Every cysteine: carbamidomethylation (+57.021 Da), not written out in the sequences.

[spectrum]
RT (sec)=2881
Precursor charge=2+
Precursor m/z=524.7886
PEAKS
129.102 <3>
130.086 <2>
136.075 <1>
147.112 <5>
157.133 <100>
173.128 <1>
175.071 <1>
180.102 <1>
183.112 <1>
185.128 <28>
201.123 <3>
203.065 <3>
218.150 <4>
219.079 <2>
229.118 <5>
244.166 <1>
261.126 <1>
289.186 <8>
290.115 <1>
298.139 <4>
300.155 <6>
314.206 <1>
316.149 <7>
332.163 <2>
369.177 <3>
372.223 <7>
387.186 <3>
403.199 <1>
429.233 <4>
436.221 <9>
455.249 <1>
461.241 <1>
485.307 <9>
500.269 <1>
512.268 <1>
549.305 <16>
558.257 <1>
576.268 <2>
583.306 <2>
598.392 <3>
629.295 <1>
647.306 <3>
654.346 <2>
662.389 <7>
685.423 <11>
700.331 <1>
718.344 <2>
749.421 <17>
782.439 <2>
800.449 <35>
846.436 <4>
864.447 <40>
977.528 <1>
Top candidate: ALDSLLM(+15.99)AAK, probability 0.99
Mods: oxidation on M7
Elemental formula: C45H81N11O15S
Calculated mass: 1047.5634 Da
Explained intensity: 93%
Bonds covered: 9 of 9
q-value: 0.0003
Measured neutral mass: 1047.563 Da
Fragment annotation:
mz,ion
129.102,y1-H2O+
130.086,y1-NH3+
147.112,y1+
157.133,a2+
175.071,int DS-CO
185.128,b2+
201.123,y2-NH3+
203.065,int DS
218.150,y2+
219.079,int M(+15.99)A
229.118,int LD
261.126,int LM(+15.99)
289.186,y3+
290.115,int M(+15.99)AA
298.139,int LDS-H2O
300.155,b3+
314.206,int SLL
316.149,int LDS
332.163,int LM(+15.99)A
369.177,b4-H2O+
372.223,y4-CH4SO+
387.186,b4+
403.199,int LM(+15.99)AA
429.233,int LDSL
436.221,y4+
461.241,int SLLM(+15.99)
485.307,y5-CH4SO+
500.269,b5+
549.305,y5+
598.392,y6-CH4SO+
662.389,y6+
685.423,y7-CH4SO+
749.421,y7+
800.449,y8-CH4SO+
846.436,y8-H2O+
864.447,y8+
977.528,y9+

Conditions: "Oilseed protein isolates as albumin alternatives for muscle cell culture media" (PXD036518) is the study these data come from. The sample: organism: Brassica napus; material: rapeseed protein isolate; extract: alkaline extraction, acid precipitation, soluble at pH 7.2, ultrafiltration 3 kDa. Digestion enzyme: trypsin. These are HCD spectra acquired on Orbitrap Exploris 480.